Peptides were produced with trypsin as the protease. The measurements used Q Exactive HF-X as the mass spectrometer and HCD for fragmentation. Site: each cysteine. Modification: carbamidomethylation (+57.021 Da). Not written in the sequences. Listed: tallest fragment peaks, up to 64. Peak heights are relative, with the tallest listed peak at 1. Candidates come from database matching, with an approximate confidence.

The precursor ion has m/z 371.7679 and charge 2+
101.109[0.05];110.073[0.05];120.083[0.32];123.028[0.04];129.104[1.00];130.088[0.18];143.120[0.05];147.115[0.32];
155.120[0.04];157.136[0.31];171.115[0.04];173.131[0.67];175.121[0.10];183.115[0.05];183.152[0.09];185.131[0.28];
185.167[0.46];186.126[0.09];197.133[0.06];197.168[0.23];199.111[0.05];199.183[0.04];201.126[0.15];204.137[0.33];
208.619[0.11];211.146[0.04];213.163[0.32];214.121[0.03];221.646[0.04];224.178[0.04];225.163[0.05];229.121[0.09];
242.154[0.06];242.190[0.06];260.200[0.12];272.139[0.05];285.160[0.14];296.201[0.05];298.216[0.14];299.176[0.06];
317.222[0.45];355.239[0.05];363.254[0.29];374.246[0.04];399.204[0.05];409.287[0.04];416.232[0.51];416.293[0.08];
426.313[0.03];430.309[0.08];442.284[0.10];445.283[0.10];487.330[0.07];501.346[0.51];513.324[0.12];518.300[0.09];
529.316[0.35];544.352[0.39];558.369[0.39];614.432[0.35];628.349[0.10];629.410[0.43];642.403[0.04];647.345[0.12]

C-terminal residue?
Lysine, written K.

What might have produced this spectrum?
KIAILGK
Posterior probability: 95%
Other contenders: nothing close

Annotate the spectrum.
101.11 -> a1 | 129.10 -> y1-H2O | 130.09 -> y1-NH3 | 147.12 -> y1 | 186.13 -> y2-H2O | 204.14 -> y2 | 224.18 -> b2-H2O | 225.16 -> b2-NH3 | 242.19 -> b2 | 296.20 -> b3-NH3 | 298.22 -> int IAI | 317.22 -> y3 | 355.24 -> int AILG | 363.25 -> parent-NH3^2 | 409.29 -> b4-NH3 | 426.31 -> b4 | 430.31 -> y4 | 501.35 -> y5 | 614.43 -> y6

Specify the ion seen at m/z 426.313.
It is b4 at m/z 426.313: the first 4 residues (KIAI), charge 1+.